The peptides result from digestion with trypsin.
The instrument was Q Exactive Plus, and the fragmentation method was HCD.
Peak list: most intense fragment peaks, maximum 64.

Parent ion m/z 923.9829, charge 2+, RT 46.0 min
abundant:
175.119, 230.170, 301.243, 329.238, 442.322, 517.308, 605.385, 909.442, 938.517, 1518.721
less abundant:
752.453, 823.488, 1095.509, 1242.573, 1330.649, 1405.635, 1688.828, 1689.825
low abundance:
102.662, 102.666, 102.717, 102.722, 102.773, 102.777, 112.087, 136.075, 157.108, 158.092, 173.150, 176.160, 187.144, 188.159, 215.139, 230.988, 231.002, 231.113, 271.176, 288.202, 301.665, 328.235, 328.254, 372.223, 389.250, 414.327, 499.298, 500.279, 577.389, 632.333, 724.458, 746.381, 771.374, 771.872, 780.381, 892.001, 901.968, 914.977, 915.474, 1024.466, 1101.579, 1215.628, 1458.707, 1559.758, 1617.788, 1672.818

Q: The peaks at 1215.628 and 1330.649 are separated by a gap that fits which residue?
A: Between the peaks lies a gap of 115.021, matching aspartate (D), for which the residue mass is 115.027.

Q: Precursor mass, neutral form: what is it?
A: 1845.951 Da, i.e. (m/z − 1.00728) × 2.

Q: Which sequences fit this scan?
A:
- [+229.1629]-VLYFADYNDQTLR	99%

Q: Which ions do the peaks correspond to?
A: 112.09 is Imm-R-NH3; 136.08 is Imm-Y; 157.11 is y(1)-H2O; 158.09 is y(1)-NH3; 175.12 is y(1); 187.14 is internal-TL-CO; 215.14 is internal-TL; 230.17 is whole tag; 271.18 is y(2)-NH3; 288.20 is y(2); 301.24 is a(1); 329.24 is b(1); 372.22 is y(3)-NH3; 389.25 is y(3); 414.33 is a(2); 442.32 is b(2); 499.30 is y(4)-H2O; 500.28 is y(4)-NH3; 517.31 is y(4); 577.39 is a(3); 605.39 is b(3); 632.33 is y(5); 724.46 is a(4); 746.38 is y(6); 752.45 is b(4); 823.49 is b(5); 909.44 is y(7); 914.98 is prec-H2O++; 915.47 is prec-NH3++; 938.52 is b(6); 1024.47 is y(8); 1095.51 is y(9); 1101.58 is b(7); 1215.63 is b(8); 1242.57 is y(10); 1330.65 is b(9); 1405.64 is y(11); 1458.71 is b(10); 1518.72 is y(12); 1559.76 is b(11)